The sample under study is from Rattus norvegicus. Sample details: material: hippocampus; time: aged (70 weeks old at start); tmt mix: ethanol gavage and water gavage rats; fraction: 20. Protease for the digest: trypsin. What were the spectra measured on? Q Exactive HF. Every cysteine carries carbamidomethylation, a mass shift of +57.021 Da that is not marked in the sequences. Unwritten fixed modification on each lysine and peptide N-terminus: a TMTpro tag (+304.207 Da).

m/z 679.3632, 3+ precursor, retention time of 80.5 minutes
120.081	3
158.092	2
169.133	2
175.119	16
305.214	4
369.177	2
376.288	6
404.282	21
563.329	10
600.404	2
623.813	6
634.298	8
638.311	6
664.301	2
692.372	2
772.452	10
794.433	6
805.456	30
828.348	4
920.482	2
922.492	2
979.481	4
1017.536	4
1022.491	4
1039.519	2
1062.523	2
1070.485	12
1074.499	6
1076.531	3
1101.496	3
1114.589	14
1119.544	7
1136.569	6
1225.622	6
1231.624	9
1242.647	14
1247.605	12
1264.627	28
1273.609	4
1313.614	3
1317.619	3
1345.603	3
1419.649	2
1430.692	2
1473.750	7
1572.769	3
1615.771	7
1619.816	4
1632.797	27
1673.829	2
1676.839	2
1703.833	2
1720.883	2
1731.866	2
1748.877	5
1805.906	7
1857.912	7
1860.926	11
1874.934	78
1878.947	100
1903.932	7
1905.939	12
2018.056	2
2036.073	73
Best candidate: VPVGDQPPDIEFQIR with a sodium ion in place of a proton (+21.982 Da); the site is not settled
Confidence: 0.90
Other possibilities: none found
Precursor neutral mass: 2035.068 Da
Annotated peaks: 175.119 y1 | 563.329 y4 | 692.372 y5 | 805.456 y6 | 920.482 y7 | 1017.536 y8 | 1114.589 y9 | 1242.647 y10 | 1632.797 y14 | 404.282 b1 | 600.404 b3 | 794.433 b5 | 922.492 b6 | 1231.624 b9 | 1473.750 b11 | 1748.877 b13 | 158.092 y1-NH3 | 1225.622 y10-NH3 | 1419.649 y12-NH3 | 1615.771 y14-NH3 | 376.288 a1 | 1720.883 a13 | 2036.073 p | 120.081 imm(F) | 305.214 tag ion